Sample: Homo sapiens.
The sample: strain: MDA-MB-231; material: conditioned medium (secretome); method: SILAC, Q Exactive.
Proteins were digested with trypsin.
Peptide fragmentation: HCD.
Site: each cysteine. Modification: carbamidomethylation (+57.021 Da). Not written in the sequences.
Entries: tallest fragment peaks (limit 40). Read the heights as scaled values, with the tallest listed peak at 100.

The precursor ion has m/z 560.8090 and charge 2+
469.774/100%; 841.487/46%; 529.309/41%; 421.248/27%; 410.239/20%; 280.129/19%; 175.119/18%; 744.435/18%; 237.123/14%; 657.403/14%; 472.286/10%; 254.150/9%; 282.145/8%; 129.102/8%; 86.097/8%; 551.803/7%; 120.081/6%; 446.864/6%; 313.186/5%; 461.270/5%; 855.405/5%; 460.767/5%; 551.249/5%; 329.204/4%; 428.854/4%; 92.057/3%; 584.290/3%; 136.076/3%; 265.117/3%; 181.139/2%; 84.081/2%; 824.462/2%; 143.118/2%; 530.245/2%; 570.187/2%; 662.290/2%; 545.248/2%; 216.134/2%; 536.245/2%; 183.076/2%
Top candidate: (-17.03)-QAPPSKGPTVR (0.99)
Elemental formula: C49H81N15O15; Precursor mass error: -0.2 ppm; Intensity explained: 80%; Bonds covered: 7 of 10; Species: Homo sapiens; Stretches of unproven order: Q1-A2, P8-V10
Fragment matches:
469.774/100% <y9²⁺>; 841.487/46% <y8>; 529.309/41% <y5>; 421.248/27% <y8²⁺>; 410.239/20% <internal PPSK>; 280.129/19% <b3>; 175.119/18% <y1>; 744.435/18% <y7>; 237.123/14% <none>; 657.403/14% <y6>; 472.286/10% <y4>; 254.150/9% <none>; 282.145/8% <internal PPS>; 129.102/8% <none>; 86.097/8% <none>; 551.803/7% <parent-H2O²⁺>; 120.081/6% <none>; 446.864/6% <none>; 313.186/5% <internal PSK>; 461.270/5% <y9-H2O²⁺+i>; 855.405/5% <none>; 460.767/5% <y9-H2O²⁺>; 551.249/5% <none>; 329.204/4% <y6²⁺>; 428.854/4% <none>; 92.057/3% <none>; 584.290/3% <none>; 136.076/3% <none>; 265.117/3% <none>; 181.139/2% <none>; 84.081/2% <imm K-NH3>; 824.462/2% <y8-NH3>; 143.118/2% <none>; 530.245/2% <none>; 570.187/2% <none>; 662.290/2% <none>; 545.248/2% <none>; 216.134/2% <internal SK>; 536.245/2% <none>; 183.076/2% <b2>